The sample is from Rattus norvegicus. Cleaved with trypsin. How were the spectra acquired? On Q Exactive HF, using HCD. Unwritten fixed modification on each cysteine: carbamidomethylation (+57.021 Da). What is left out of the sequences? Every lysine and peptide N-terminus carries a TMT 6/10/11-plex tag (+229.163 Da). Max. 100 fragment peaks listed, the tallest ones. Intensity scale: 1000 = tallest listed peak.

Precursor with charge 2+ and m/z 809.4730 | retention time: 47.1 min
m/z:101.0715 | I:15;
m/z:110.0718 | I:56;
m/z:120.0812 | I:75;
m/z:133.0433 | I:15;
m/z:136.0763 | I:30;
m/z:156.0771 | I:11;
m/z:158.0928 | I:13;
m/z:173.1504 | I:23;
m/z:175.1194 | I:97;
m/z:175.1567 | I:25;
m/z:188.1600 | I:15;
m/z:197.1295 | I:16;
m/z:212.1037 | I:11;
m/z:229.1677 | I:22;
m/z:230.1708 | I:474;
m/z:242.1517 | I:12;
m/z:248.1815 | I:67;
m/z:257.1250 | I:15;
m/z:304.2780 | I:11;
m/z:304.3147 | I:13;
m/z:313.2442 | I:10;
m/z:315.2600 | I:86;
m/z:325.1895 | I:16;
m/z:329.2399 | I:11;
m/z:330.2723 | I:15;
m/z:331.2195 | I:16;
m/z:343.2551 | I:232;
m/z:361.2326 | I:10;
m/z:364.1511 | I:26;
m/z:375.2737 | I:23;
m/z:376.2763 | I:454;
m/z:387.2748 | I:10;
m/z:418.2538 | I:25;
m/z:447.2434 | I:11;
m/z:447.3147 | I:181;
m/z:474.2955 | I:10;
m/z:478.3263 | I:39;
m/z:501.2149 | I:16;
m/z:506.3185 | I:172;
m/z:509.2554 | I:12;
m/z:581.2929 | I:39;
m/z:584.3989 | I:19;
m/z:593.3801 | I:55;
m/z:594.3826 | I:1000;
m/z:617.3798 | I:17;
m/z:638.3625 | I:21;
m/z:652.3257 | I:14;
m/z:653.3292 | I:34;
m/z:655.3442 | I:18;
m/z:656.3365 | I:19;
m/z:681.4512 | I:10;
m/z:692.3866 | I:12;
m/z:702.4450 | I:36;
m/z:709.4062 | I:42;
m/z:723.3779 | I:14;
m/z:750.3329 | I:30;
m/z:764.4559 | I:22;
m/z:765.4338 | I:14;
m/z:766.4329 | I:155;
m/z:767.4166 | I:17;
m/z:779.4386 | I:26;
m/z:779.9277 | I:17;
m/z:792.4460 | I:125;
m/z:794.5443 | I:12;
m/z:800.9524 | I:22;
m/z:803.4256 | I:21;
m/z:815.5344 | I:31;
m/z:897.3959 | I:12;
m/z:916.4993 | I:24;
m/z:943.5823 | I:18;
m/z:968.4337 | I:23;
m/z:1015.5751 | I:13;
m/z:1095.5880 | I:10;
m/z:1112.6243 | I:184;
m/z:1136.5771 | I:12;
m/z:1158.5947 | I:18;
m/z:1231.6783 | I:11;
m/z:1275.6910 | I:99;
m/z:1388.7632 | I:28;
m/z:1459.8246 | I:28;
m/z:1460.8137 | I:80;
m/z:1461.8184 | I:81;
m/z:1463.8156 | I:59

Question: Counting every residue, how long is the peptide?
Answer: It contains 11 residues.

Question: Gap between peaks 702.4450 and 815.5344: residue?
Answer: Taking the difference yields 113.0894, in agreement with leucine or isoleucine (L/I), residue mass 113.0841.

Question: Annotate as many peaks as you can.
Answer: 101.0715 is immonium Q; 133.0433 is immonium C(cam); 136.0763 is immonium Y; 158.0928 is y1-17; 175.1194 is y1; 230.1708 is intact tag; 315.2600 is a1; 343.2551 is b1; 387.2748 is y3; 478.3263 is a2; 506.3185 is b2; 702.4450 is b4; 800.9524 is precursor-17(2+); 803.4256 is y6; 815.5344 is b5; 916.4993 is y7; 943.5823 is b6; 1015.5751 is y8; 1095.5880 is y9-17; 1112.6243 is y9; 1231.6783 is b8; 1275.6910 is y10

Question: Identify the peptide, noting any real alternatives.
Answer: LYPVLQQCLVR
P(correct): 0.99
Next best: none

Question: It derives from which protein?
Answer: Exosome complex component MTR3 (Exosc6, D3ZW38), residues 251 to 261.

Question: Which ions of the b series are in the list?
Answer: b1, b2, b4, b5, b6 and b8.

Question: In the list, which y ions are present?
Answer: y1, y3, y6, y7, y8, y9 and y10.